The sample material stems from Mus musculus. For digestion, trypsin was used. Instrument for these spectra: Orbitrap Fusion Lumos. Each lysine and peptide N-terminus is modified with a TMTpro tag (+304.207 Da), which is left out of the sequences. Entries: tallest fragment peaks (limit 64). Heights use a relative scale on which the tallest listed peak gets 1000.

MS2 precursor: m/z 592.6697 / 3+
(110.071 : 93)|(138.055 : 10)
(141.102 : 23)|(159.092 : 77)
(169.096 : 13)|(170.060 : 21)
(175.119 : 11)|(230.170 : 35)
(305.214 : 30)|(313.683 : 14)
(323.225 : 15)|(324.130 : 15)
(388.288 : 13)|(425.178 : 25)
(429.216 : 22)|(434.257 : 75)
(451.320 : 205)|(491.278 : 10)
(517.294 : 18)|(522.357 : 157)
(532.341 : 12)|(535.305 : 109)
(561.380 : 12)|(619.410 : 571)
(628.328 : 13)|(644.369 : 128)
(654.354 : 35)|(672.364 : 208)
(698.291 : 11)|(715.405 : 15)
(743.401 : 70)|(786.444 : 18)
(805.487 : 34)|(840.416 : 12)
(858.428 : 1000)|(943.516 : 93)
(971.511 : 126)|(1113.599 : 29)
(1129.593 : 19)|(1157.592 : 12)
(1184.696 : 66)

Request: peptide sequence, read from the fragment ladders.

The 3+ precursor ion, m/z 592.6697, has neutral mass 1774.987 Da.

y ladder, starting at 19.018 for water plus a proton, read from the C-terminus:
y1 451.320: +432.302 = K(+304.21)
y2 522.357: +71.037 = A
y3 619.410: +97.053 = P
y4 805.487: +186.077 = W
From the last y ion up to MH+: 970.51 = an open gap

From a start of one proton (1.007), the b ions read from the N-terminal end:
b1 434.257: +433.250 = E with the terminal +304.21
b2 535.305: +101.048 = T
b3 672.364: +137.059 = H
b4 743.401: +71.037 = A
b5 858.428: +115.027 = D
b6 971.511: +113.083 = L/I
b7 1157.592: +186.081 = W
From the last b ion to the whole peptide (MH+ - H2O): 600.39 = an open gap

Peptide match ETHADLWPAK; calc. mass 1774.986 Da. The ladders do not distinguish L from I.

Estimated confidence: 99%
Annotated peaks: 110.071 = immonium H | 141.102 = PA-CO internal | 159.092 = immonium W | 169.096 = PA internal | 305.214 = intact tag | 324.130 = HAD internal | 425.178 = THAD internal | 434.257 = b1 | 451.320 = y1 | 522.357 = y2 | 535.305 = b2 | 619.410 = y3 | 644.369 = a3 | 654.354 = b3-H2O | 672.364 = b3 | 715.405 = a4 | 743.401 = b4 | 805.487 = y4 | 840.416 = b5-H2O | 858.428 = b5 | 943.516 = a6 | 971.511 = b6 | 1129.593 = a7 | 1157.592 = b7